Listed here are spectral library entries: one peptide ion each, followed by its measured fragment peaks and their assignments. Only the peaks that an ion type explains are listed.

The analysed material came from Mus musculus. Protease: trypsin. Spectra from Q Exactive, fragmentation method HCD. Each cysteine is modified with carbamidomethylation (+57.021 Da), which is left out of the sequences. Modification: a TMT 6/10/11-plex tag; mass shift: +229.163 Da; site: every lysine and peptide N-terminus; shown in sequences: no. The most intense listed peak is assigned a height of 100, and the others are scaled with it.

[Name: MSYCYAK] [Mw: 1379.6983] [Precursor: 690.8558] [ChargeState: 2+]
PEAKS
<mz>133.043</mz><i>5</i> Imm-C(cam)
<mz>136.075</mz><i>6</i> Imm-Y
<mz>230.170</mz><i>100</i> whole tag
<mz>296.106</mz><i>2</i> internal-YC-CO
<mz>324.100</mz><i>3</i> internal-YC
<mz>333.215</mz><i>18</i> a1
<mz>361.210</mz><i>24</i> b1
<mz>376.275</mz><i>28</i> y1
<mz>395.137</mz><i>1</i> internal-CYA
<mz>411.133</mz><i>2</i> internal-SYC
<mz>420.247</mz><i>6</i> a2
<mz>430.231</mz><i>2</i> b2-H2O
<mz>447.312</mz><i>20</i> y2
<mz>448.242</mz><i>18</i> b2
<mz>583.310</mz><i>8</i> a3
<mz>593.294</mz><i>2</i> b3-H2O
<mz>610.375</mz><i>13</i> y3
<mz>611.305</mz><i>10</i> b3
<mz>681.850</mz><i>2</i> prec-H2O 2+
<mz>743.340</mz><i>10</i> a4
<mz>770.406</mz><i>13</i> y4
<mz>771.335</mz><i>20</i> b4
<mz>906.403</mz><i>8</i> a5
<mz>933.469</mz><i>8</i> y5
<mz>934.398</mz><i>13</i> b5
<mz>977.441</mz><i>3</i> a6
<mz>1005.435</mz><i>8</i> b6
<mz>1020.500</mz><i>16</i> y6
END
Conf.: firm

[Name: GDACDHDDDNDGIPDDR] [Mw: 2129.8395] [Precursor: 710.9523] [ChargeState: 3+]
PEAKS
<mz>110.072</mz><i>100</i> Imm-H
<mz>158.092</mz><i>12</i> y1-NH3
<mz>175.119</mz><i>69</i> y1
<mz>230.170</mz><i>23</i> whole tag
<mz>253.092</mz><i>11</i> internal-DH
<mz>290.146</mz><i>92</i> y2
<mz>402.219</mz><i>23</i> b2
<mz>443.189</mz><i>17</i> b6 2+
<mz>473.256</mz><i>13</i> b3
<mz>485.199</mz><i>18</i> y4-NH3
<mz>500.703</mz><i>25</i> b7 2+
<mz>502.225</mz><i>33</i> y4
<mz>558.216</mz><i>19</i> b8 2+
<mz>615.730</mz><i>16</i> b9 2+
<mz>633.283</mz><i>14</i> b4
<mz>672.331</mz><i>29</i> y6
<mz>730.262</mz><i>15</i> b11 2+
<mz>748.313</mz><i>63</i> b5
<mz>758.774</mz><i>14</i> b12 2+
<mz>901.395</mz><i>10</i> y8
END
Conf.: firm

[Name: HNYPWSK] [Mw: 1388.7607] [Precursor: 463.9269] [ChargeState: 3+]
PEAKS
<mz>110.071</mz><i>21</i> Imm-H
<mz>136.075</mz><i>100</i> Imm-Y
<mz>159.091</mz><i>17</i> Imm-W
<mz>184.118</mz><i>11</i> b1 2+
<mz>230.170</mz><i>69</i> whole tag
<mz>241.139</mz><i>48</i> b2 2+
<mz>256.144</mz><i>27</i> internal-PW-CO
<mz>284.139</mz><i>15</i> internal-PW
<mz>314.158</mz><i>3</i> b3-NH3 2+
<mz>316.684</mz><i>5</i> y3-NH3 2+
<mz>322.671</mz><i>11</i> b3 2+
<mz>339.234</mz><i>13</i> a1
<mz>367.229</mz><i>68</i> b1
<mz>373.723</mz><i>8</i> y4 2+
<mz>376.275</mz><i>37</i> y1
<mz>445.297</mz><i>3</i> y2-H2O
<mz>453.276</mz><i>16</i> a2
<mz>481.271</mz><i>93</i> b2
<mz>616.339</mz><i>34</i> a3
<mz>644.334</mz><i>35</i> b3
<mz>649.386</mz><i>62</i> y3
<mz>746.438</mz><i>26</i> y4
END
Conf.: good

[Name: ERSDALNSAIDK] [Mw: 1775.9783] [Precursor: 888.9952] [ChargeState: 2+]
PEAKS
<mz>230.170</mz><i>85</i> whole tag
<mz>376.275</mz><i>100</i> y1
<mz>491.303</mz><i>18</i> y2
<mz>515.314</mz><i>8</i> b2
<mz>700.345</mz><i>11</i> b4-NH3
<mz>701.363</mz><i>10</i> b11 2+
<mz>709.893</mz><i>9</i> y11 2+
<mz>717.372</mz><i>38</i> b4
<mz>876.501</mz><i>7</i> y6
<mz>879.988</mz><i>20</i> prec-H2O 2+
<mz>880.481</mz><i>58</i> prec-NH3 2+
<mz>1060.618</mz><i>18</i> y8
<mz>1384.682</mz><i>13</i> b11-NH3
<mz>1401.717</mz><i>62</i> b11
END
Conf.: firm

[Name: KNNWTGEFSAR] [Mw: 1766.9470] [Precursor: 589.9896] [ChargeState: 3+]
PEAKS
<mz>102.055</mz><i>14</i> Imm-E
<mz>112.087</mz><i>16</i> Imm-R-NH3
<mz>120.081</mz><i>63</i> Imm-F
<mz>158.092</mz><i>35</i> y1-NH3
<mz>159.076</mz><i>11</i> internal-TG
<mz>159.091</mz><i>17</i> Imm-W
<mz>175.119</mz><i>94</i> y1
<mz>229.129</mz><i>11</i> y2-NH3
<mz>230.170</mz><i>100</i> whole tag
<mz>294.217</mz><i>12</i> b1 2+
<mz>316.161</mz><i>9</i> y3-NH3
<mz>351.239</mz><i>12</i> b2 2+
<mz>408.260</mz><i>46</i> b3 2+
<mz>480.256</mz><i>31</i> y4
<mz>501.300</mz><i>19</i> b4 2+
<mz>551.823</mz><i>18</i> b5 2+
<mz>580.334</mz><i>23</i> b6 2+
<mz>584.314</mz><i>20</i> prec-NH3 3+
<mz>636.342</mz><i>9</i> b7-NH3 2+
<mz>644.855</mz><i>60</i> b7 2+
<mz>666.320</mz><i>31</i> y6
<mz>718.390</mz><i>15</i> b8 2+
<mz>752.899</mz><i>11</i> b9-H2O 2+
<mz>761.906</mz><i>9</i> b9 2+
<mz>767.367</mz><i>33</i> y7
<mz>953.447</mz><i>12</i> y8
<mz>1067.487</mz><i>9</i> y9
<mz>1181.533</mz><i>15</i> y10
END
Conf.: firm